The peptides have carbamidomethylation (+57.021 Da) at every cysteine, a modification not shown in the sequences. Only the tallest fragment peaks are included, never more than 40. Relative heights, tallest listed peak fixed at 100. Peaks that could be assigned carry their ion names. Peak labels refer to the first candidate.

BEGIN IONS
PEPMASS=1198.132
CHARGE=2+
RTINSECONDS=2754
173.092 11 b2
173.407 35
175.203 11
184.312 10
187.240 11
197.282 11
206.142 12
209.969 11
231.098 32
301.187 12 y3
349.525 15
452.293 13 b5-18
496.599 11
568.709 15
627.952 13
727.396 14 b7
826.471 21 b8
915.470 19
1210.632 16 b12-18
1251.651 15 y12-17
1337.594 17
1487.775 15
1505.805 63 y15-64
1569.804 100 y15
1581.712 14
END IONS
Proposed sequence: TAALLEQVPGM[Oxidation]TTAFFSILSPGK
Match confidence: tentative

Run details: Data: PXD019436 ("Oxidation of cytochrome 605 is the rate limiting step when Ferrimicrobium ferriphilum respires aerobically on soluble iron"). The sample was taken from Ferrimicrobium acidiphilum DSM 19497. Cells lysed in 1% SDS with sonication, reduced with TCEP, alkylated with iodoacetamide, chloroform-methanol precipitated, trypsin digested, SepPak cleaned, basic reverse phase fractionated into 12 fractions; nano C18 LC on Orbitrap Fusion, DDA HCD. Sample details: strain: DSM 19497; material: cells. The digest was prepared with trypsin. Instrument: Orbitrap Fusion (fragmentation by HCD).